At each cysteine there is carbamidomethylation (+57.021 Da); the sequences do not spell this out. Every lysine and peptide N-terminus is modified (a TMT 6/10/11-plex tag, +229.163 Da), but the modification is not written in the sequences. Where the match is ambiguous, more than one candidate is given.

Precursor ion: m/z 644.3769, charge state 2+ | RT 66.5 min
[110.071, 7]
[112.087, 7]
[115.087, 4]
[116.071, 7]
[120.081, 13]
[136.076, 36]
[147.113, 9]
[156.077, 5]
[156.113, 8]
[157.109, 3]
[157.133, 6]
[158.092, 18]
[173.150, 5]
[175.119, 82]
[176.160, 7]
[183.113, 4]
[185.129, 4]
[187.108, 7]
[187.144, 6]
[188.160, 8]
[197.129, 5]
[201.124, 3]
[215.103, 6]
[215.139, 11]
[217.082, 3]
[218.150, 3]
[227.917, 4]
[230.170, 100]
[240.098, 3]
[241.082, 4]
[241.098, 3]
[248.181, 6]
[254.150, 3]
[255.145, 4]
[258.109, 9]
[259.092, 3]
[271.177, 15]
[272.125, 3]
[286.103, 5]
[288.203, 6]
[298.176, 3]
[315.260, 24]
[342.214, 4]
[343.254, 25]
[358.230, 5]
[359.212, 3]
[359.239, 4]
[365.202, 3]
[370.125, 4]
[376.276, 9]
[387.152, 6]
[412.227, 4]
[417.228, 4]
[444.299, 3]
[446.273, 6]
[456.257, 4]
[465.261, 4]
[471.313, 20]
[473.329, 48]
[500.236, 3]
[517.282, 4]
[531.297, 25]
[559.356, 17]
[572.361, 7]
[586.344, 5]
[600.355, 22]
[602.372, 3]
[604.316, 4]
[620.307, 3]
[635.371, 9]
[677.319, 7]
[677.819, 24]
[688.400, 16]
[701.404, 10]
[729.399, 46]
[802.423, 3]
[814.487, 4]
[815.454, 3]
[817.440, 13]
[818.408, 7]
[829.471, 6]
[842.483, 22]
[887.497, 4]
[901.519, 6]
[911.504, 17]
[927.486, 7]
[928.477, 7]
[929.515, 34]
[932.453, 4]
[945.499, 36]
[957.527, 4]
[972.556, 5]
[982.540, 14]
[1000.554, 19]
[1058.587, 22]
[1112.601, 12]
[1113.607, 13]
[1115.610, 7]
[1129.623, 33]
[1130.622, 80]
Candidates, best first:
- IQEELSALR, secure
Chemical formula: C53[13C]4H99N14[15N]O18
Monoisotopic mass: 1286.7397 Da
Mass error: -0.4 ppm
Taxon: Homo sapiens
Stretches of unproven order: none
Peak annotations:
tag ion 230.170
y1 175.119
b4 729.399
y8 945.499
b6 929.515
b1 343.254
a1 315.260
b3 600.355
b5 842.483
b2 471.313
b7 1000.554
y1-NH3 158.092
y5 559.356
b6-H2O 911.504
y6 688.400
y2-NH3 271.177
b7-H2O 982.540
y7 817.440
a4 701.404
internal-QE 258.109
prec-H2O++ 635.371
y8-H2O 927.486
imm R-NH3 112.087
a3 572.361
y8-NH3 928.477
y2 288.203
internal-QEE 387.152
y4 446.273
a6 901.519
internal-AL-CO 157.133
a7 972.556
internal-EE-H2O 241.082
internal-AL 185.129
a5 814.487
y3 359.239
y3-NH3 342.214
internal-LS-H2O 183.113
y1-H2O 157.109
internal-LS 201.124
internal-QEEL 500.236
internal-QE-H2O 240.098
internal-EE 259.092

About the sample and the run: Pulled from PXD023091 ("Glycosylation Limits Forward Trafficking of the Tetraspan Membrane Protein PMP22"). Origin (species): Homo sapiens. Recorded for this sample: strain: HEK293; material: cell lysate; treatment: anti-myc co-immunoprecipitation (PMP22 bait); extract: anti-myc immunoprecipitate; method: TMT 6-plex, MudPIT LC-MS/MS. Enzyme: trypsin. Precursor fragmentation: HCD.